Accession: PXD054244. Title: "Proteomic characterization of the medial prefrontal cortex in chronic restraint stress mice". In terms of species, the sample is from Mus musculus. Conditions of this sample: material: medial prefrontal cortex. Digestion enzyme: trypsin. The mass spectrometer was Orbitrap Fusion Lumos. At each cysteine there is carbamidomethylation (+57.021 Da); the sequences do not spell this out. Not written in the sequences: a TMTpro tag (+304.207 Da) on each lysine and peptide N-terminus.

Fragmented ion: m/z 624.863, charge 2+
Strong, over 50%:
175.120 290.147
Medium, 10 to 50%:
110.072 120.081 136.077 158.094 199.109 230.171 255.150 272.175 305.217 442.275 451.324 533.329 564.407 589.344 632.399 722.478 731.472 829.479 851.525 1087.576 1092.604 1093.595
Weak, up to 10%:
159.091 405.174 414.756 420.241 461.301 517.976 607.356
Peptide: DLVVIDDR
Est. probability: 0.99
Modified residues: only the fixed ones
Molecular formula: C48[13C]7H94N12[15N]2O18
Explained intensity: 45%
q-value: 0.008
Protein's organism: Mus musculus
Measured neutral mass: 1247.711 Da
Residues whose order the peaks leave open: none
Explained peaks: 175.120 -> y1; 290.147 -> y2; 405.174 -> y3; 829.479 -> y7; 420.241 -> b1; 533.329 -> b2; 632.399 -> b3; 731.472 -> b4; 158.094 -> y1-NH3; 305.217 -> tag ion